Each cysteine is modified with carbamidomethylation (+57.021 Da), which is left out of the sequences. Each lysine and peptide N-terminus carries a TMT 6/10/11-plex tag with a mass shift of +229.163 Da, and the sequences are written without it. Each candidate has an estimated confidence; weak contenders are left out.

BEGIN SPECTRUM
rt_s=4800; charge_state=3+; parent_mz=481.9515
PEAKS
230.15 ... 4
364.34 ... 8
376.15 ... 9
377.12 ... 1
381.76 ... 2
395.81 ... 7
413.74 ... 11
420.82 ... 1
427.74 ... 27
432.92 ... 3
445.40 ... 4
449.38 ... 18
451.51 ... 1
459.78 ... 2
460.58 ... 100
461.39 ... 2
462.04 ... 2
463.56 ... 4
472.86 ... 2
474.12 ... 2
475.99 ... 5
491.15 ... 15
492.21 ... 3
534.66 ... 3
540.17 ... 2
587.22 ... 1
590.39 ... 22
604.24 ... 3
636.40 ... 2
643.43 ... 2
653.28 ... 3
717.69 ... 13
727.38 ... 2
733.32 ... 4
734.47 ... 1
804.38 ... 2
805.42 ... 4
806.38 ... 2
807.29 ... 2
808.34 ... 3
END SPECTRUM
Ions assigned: y1 (376.15) | y2 (491.15) | y3 (590.39) | y4 (727.38) | y4(2+) (364.34) | b3 (604.24) | b5(2+) (427.74) | precursor-18(3+) (475.99) | y2 13C (492.21)
Rank 1: M[+15.9949]LNIHVDK - almost certain
Mods: oxidation on M1; Chemical formula: C58[13C]8H112N14[15N]2O17S; Calculated mass: 1442.8321 Da; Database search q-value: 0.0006; Observed mass: 1442.833 Da; Residues whose order the peaks leave open: M1-N3

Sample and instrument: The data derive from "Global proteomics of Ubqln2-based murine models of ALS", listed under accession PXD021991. The study's record names Homo sapiens and Mus musculus. Recorded for this sample: material: hippocampus; tmt channels: Ubqln2 knockout and wild type littermates mixed; method: TMT10-plex SPS-MS3, Orbitrap Fusion; fraction: 11. Digested with trypsin. The spectra were recorded with CID fragmentation. Fragment tolerance: 0.5 m/z.